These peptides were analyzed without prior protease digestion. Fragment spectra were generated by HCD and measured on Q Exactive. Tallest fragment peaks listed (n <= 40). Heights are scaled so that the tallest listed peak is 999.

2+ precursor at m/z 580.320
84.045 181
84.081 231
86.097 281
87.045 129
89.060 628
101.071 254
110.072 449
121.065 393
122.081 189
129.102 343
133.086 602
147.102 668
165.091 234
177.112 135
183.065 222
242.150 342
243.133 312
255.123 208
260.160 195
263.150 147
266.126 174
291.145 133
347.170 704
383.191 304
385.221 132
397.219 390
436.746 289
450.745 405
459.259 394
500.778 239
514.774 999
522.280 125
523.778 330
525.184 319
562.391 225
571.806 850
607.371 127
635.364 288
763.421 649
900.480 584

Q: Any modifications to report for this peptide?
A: No reportable modification.

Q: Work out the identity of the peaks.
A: 260.160 y2 | 397.219 y3 | 385.221 b3 | 522.280 b4 | 635.364 b5 | 763.421 b6 | 900.480 b7 | 450.745 b7^2 | 514.774 b8^2 | 242.150 y2-H2O | 243.133 y2-NH3 | 607.371 a5 | 571.806 parent-NH3^2 | 266.126 int(QH) | 84.045 Imm-E-H2O | 86.097 Imm-L/I | 101.071 Imm-Q | 110.072 Imm-H

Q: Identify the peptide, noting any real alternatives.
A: VERHIQHQL [confident]